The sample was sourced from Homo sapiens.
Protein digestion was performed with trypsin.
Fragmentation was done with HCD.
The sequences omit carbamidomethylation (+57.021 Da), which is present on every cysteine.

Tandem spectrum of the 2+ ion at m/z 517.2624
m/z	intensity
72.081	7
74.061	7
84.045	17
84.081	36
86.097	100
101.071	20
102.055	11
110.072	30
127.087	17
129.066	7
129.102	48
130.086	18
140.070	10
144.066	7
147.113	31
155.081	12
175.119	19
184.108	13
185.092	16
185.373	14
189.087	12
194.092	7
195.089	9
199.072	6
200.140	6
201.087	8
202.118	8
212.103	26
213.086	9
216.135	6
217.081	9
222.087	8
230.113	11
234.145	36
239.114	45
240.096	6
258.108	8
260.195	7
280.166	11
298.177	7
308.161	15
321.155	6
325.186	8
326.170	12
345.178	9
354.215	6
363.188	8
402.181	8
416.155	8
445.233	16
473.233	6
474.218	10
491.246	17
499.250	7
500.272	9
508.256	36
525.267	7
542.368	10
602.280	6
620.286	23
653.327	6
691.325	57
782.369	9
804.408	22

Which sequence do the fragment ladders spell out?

The precursor at m/z 517.2624, charge 2+, has a neutral mass of 1032.510 Da.

In the y series, reading runs from the C-terminus and begins at water plus a proton (19.018):
y1 147.113: +128.095 = K
y2 234.145: +87.032 = S
y3 363.188: +129.043 = E
y4 491.246: +128.058 = Q
y5 620.286: +129.040 = E
y6 691.325: +71.039 = A
y7 804.408: +113.083 = L/I
Final y -> MH+: 229.11 = maybe Q + T; order not shown

Together the steps give [gap 229.11]LAEQESK, with each open stretch written as its mass. L stands for leucine or isoleucine, which have the same mass.

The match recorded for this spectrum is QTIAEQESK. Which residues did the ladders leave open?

QT accounts for the 229.11 gap (calc. 229.106).
Total: 1032.509 Da calculated, 1032.510 Da from the precursor.

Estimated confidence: 0.99
Peak identities: 147.11 y1 | 234.15 y2 | 363.19 y3 | 491.25 y4 | 620.29 y5 | 691.33 y6 | 804.41 y7 | 230.11 b2 | 129.10 y1-18 | 130.09 y1-17 | 216.14 y2-18 | 345.18 y3-18 | 473.23 y4-18 | 474.22 y4-17 | 602.28 y5-18 | 212.10 b2-18 | 213.09 b2-17 | 325.19 b3-18 | 326.17 b3-17 | 525.27 b5-18 | 653.33 b6-18 | 782.37 b7-18 | 101.07 a1 | 202.12 a2 | 508.26 precursor-18(2+) | 189.09 ES-28 internal | 199.07 ES-18 internal | 201.09 AE internal | 217.08 ES internal | 240.10 EQ-18 internal | 258.11 EQ internal | 74.06 immonium T | 84.05 immonium E-18 | 84.08 immonium K-17 | 86.10 immonium L/I | 102.06 immonium E